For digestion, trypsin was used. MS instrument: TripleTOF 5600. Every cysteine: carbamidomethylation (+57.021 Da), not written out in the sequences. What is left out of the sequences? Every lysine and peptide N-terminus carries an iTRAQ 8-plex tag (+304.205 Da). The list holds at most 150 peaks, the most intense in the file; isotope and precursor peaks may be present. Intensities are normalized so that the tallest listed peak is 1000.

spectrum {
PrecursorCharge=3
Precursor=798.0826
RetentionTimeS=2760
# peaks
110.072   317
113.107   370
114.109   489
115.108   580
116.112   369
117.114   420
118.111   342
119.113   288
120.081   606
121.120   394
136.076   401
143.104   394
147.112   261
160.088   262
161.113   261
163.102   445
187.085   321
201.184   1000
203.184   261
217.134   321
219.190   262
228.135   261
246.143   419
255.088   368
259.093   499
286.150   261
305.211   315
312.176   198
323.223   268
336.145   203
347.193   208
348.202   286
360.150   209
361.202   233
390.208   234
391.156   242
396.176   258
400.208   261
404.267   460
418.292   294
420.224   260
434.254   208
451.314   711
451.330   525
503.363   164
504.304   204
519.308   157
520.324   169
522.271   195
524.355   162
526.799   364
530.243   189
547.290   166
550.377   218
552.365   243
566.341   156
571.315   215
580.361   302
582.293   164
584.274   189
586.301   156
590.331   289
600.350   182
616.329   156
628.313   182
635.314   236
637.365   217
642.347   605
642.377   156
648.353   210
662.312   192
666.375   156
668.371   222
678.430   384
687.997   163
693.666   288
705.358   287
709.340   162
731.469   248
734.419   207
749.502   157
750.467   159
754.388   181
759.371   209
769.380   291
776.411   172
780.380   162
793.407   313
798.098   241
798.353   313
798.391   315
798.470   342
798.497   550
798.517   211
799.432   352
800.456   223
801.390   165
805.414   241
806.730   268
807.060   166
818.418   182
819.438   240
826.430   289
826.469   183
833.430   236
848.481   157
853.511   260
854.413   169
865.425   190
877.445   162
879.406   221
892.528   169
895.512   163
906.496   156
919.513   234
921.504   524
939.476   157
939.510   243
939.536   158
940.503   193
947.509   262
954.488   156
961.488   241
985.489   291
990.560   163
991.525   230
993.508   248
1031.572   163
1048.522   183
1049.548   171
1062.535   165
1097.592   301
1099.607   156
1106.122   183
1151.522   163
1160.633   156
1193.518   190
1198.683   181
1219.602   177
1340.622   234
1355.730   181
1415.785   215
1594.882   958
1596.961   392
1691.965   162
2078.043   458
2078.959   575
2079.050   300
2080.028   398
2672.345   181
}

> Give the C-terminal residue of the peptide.
R (arginine).

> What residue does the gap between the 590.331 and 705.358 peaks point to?
A residue mass of 115.027, that of aspartate (D), matches the observed gap of 115.027.

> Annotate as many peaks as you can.
110.072 [imm H], 113.107 [reporter ion], 114.109 [reporter ion], 115.108 [reporter ion], 116.112 [reporter ion], 117.114 [reporter ion], 118.111 [reporter ion], 119.113 [reporter ion], 121.120 [reporter ion], 305.211 [tag ion], 361.202 [b4-H2O++], 390.208 [y4], 434.254 [b1], 526.799 [b7++], 571.315 [b2], 590.331 [y6], 600.350 [b8++], 642.347 [b3], 705.358 [y7], 818.418 [y15-H2O++], 826.430 [b5], 921.504 [b6-H2O], 939.510 [b6], 1340.622 [y12]

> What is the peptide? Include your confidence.
EHAPSIIFMDEIDSIGSAR (0.99)

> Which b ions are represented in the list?
b1, b2, b3, b5, b6, b7 and b8.

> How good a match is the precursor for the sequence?
With a calculated m/z of 798.0755, the error comes to +8.9 ppm.

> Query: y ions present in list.
y4, y6, y7 and y12.